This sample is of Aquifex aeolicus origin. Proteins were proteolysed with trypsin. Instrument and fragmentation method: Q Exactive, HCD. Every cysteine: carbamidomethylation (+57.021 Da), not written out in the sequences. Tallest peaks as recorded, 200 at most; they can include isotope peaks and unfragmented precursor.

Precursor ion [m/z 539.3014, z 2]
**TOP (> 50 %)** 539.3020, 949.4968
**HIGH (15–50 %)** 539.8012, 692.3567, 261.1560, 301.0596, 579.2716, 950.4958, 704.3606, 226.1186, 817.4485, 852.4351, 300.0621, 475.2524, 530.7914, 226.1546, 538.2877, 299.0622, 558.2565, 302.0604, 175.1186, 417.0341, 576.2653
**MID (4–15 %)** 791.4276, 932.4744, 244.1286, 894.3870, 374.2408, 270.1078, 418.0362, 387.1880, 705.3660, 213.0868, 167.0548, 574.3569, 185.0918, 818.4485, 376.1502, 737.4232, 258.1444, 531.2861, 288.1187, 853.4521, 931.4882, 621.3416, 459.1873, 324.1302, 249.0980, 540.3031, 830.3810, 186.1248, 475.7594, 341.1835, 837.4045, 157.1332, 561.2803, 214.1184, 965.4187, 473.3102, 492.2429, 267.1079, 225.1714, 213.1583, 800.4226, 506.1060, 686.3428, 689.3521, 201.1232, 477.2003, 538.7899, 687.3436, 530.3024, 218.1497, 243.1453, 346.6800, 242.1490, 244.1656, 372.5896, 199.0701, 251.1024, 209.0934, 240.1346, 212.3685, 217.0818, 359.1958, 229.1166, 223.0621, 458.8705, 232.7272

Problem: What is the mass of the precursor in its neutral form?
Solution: Subtract 1.00728 from the m/z and multiply the result by 2: 1076.588 Da.

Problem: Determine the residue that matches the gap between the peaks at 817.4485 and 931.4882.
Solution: Spacing 114.0397 -> asparagine (N), residue mass 114.0429.

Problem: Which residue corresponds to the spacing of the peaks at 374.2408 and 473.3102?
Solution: Spacing 99.0694 -> valine (V), residue mass 99.0684.

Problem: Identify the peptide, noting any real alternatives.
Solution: KPDYTVINK (99%)

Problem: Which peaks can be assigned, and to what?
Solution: prec 2+ = 539.3020; y8 = 949.4968; prec 2+ isotope = 539.8012; y2 = 261.1560; y8 isotope = 950.4958; b6 = 704.3606; b7 = 817.4485; y7 = 852.4351; y8 2+ = 475.2524; prec-NH3 2+ = 530.7914; b2 = 226.1546; int. PDYTV = 576.2653; y8-NH3 = 932.4744; y2-NH3 = 244.1286; y3 = 374.2408; b6 isotope = 705.3660; y5 = 574.3569; b7 isotope = 818.4485; int. PDY = 376.1502; y6 = 737.4232; b8 = 931.4882; prec 2+ 2nd isotope = 540.3031; b3 = 341.1835; y4 = 473.3102; b7-NH3 = 800.4226; b6-H2O = 686.3428; int. PDYTVI = 689.3521; int. PDYT = 477.2003; prec-H2O 2+ = 530.3024; y2-H2O = 243.1453